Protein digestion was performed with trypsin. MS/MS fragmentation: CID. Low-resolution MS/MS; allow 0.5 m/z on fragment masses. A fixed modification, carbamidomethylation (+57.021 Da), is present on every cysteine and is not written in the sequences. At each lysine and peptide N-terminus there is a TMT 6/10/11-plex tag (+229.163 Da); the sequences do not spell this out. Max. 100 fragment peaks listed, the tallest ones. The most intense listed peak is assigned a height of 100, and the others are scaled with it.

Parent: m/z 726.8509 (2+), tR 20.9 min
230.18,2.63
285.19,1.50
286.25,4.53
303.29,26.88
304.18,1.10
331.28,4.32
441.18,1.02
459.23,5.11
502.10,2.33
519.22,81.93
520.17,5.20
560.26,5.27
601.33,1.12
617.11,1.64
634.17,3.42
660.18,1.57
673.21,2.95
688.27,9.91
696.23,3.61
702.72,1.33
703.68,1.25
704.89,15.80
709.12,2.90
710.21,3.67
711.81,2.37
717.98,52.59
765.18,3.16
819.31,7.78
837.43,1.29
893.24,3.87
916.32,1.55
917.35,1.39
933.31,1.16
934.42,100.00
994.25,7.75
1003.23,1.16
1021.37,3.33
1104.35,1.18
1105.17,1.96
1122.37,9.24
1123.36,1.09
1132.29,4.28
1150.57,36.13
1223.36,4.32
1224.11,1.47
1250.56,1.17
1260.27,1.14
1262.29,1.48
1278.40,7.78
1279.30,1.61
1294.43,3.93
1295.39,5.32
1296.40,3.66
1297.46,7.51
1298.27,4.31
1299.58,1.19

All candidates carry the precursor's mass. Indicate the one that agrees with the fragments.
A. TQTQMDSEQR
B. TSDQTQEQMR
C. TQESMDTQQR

A, i.e. TQTQMDSEQR. b and y ions matched in the spectrum: 16 for A, 3 for B and 7 for C.

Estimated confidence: 99%
Annotation:
303.29	y2 or a1
331.28	b1
459.23	b2
502.10	y4-NH3
519.22	y4
520.17	y4 iso1
560.26	b3
634.17	y5
688.27	b4
717.98	p-H2O^2+
765.18	y6
819.31	b5
893.24	y7
934.42	b6
994.25	y8
1021.37	b7
1122.37	y9
1123.36	y9 iso1
1132.29	b8-H2O
1150.57	b8
1278.40	b9
1279.30	b9 iso1